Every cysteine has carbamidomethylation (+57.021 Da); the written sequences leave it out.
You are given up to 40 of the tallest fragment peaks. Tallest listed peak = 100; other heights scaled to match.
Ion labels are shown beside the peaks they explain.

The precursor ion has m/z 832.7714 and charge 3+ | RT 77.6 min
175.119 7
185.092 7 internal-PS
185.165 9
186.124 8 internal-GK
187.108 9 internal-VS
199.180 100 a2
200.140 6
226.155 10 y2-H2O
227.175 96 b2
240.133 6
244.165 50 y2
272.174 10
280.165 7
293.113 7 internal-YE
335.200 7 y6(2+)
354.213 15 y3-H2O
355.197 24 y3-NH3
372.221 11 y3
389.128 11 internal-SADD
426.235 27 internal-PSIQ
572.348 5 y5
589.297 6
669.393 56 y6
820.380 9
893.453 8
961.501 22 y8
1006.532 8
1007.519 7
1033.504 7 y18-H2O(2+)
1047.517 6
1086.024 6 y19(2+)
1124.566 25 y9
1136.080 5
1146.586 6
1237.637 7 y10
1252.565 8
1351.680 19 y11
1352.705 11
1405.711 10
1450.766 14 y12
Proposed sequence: LLVSADDFGKVNLYEYPSIQPK
Estimated confidence: 99%
Other candidates: n/a
Precursor mass error: -1.0 ppm | Intensity explained: 80% | Cleavages seen: 11 of 21 | Protein match: Echinoderm microtubule-associated protein-like 2 (DPMN_101980, A0A9D4LKE9) | Residues: 762-783 | Species: Dreissena polymorpha | Neutral mass: 2495.292 Da | Order not shown by the fragments: S4-K10, E15-Y16, S18-I19, P21-K22

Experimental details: Species of origin: Dreissena polymorpha. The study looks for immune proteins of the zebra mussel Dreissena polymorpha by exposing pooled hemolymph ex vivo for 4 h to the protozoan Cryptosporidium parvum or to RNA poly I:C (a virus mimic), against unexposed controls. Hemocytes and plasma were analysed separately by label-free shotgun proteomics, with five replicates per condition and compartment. The peptides come from proteins digested with trypsin. Analysis was carried out on Q Exactive HF.